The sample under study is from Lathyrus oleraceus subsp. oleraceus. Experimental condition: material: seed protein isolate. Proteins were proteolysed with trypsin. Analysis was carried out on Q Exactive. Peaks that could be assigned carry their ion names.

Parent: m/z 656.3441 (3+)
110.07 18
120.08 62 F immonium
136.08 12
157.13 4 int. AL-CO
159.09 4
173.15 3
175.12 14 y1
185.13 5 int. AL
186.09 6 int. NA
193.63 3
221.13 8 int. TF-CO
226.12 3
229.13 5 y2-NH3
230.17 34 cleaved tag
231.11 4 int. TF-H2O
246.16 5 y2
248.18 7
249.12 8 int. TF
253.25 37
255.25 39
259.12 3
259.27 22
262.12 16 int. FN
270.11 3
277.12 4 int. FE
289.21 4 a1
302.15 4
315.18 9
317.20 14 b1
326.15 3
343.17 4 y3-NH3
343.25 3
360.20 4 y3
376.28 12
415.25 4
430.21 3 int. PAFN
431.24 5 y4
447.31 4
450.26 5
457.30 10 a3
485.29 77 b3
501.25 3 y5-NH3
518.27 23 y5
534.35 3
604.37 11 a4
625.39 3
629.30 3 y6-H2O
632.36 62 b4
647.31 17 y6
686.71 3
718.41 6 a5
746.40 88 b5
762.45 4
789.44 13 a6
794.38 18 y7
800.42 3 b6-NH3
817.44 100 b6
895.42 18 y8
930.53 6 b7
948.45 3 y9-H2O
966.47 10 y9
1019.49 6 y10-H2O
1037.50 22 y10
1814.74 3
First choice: [TMT6plex]-SPAFNALAATFESANAR
Estimated probability: 99%
Formula: C84[13C]4H136N23[15N]O27
Error: -0.3 ppm
From protein: Villin-4 (KIW84_014048, A0A9D5GYM0)
Position in protein: 786-802
Protein's organism: Pisum sativum
Order not fixed by the main ion series: P2-A3